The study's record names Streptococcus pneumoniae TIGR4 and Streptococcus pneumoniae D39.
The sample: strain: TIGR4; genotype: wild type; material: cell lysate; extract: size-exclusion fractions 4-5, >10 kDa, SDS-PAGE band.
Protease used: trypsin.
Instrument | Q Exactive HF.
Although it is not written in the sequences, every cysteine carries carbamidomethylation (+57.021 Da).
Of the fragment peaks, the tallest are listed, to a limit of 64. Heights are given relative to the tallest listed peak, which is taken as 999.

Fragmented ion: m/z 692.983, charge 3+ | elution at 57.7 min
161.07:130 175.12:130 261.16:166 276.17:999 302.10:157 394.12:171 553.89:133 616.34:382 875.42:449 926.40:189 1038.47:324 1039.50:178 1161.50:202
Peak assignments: 276.17 [y2 +TR] | 616.34 [y5 +KPD] | 875.42 [y8 +GSD] | 1038.47 [y9 +Y] | 302.10 [int(DDA)] | 394.12 [int(YDD)]
Best candidate: MKYDDAMALYGSDKPDTR
Conf.: about even, 60%